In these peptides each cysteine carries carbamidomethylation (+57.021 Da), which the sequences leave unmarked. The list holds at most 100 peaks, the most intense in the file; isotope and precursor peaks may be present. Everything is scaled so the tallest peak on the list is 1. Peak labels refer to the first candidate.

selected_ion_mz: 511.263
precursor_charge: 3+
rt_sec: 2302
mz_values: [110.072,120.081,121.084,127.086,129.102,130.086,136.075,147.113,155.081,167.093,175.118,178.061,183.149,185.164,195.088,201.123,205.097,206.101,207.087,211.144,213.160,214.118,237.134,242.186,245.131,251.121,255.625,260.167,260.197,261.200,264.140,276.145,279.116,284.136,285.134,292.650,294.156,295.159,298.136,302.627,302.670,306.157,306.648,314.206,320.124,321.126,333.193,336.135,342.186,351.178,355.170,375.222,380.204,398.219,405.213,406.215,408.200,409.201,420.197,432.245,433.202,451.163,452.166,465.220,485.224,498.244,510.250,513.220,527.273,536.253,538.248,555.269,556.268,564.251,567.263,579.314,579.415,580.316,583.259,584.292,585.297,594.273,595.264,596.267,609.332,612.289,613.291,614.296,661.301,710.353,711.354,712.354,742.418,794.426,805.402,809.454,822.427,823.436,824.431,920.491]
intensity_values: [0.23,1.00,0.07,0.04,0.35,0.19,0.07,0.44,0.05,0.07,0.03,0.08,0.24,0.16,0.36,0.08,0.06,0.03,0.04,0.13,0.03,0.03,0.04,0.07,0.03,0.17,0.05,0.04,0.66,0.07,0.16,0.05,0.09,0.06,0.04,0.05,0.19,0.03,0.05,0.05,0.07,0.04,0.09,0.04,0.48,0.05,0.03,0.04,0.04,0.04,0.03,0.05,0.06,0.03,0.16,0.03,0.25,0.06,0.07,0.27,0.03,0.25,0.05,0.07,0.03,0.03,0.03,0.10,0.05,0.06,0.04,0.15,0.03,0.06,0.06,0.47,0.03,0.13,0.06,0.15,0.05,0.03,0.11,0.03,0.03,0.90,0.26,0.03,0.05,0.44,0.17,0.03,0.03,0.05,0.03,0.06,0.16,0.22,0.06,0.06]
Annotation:
imm. H: 110.072
imm. F: 120.081
imm. F isotope: 121.084
int GP-CO: 127.086
y1-H2O+: 129.102
y1-NH3+: 130.086
y1+: 147.113
int GP: 155.081
a2+: 167.093
int PL-CO: 183.149
b2+: 195.088
int FG: 205.097
int PL: 211.144
int VN: 214.118
int HV: 237.134
y2-H2O+: 242.186
int LM: 245.131
int MF-CO: 251.121
y2+: 260.197
y2+ isotope: 261.200
b3-H2O+: 276.145
int MF: 279.116
b3+: 294.156
b3+ isotope: 295.159
b6-NH3++: 298.136
b6++: 306.648
int FGD: 320.124
int FGD isotope: 321.126
int MFG: 336.135
int PLM: 342.186
int HVN: 351.178
b7++: 355.170
y3+: 375.222
a4+: 380.204
b4+: 408.200
b4+ isotope: 409.201
y4+: 432.245
int MFGD: 451.163
int MFGD isotope: 452.166
int HVNF: 498.244
a5+: 527.273
b5+: 555.269
b5+ isotope: 556.268
y5+: 579.314
y5+ isotope: 580.316
a6+: 584.292
a6+ isotope: 585.297
b6-H2O+: 594.273
b6-NH3+: 595.264
b6-NH3+ isotope: 596.267
b6+: 612.289
b6+ isotope: 613.291
b6+ 2nd isotope: 614.296
int PLMFGD: 661.301
y6+: 710.353
y6+ isotope: 711.354
y6+ 2nd isotope: 712.354
a8+: 794.426
b8-NH3+: 805.402
b8+: 822.427
y7+: 823.436
y8+: 920.491
Plausible peptides: {"GHVNFGPLMFGDIK": "99%"}
Monoisotopic mass: 1530.7653 Da | Bond coverage: 12 of 13 | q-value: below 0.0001 | Source protein: Beta-galactosidase (EmuJ_000741700, A0A068Y5S4) | Position in protein: 528-541 | Stretches of unproven order: G1-H2

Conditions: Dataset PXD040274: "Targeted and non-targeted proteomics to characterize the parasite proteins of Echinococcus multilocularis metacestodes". Sample origin: Echinococcus multilocularis. Sample details: material: metacestode vesicle tissue; method: nanoLC C18, Q Exactive, data-dependent label-free. Proteins were cut into peptides with trypsin. Method used for fragmentation: HCD.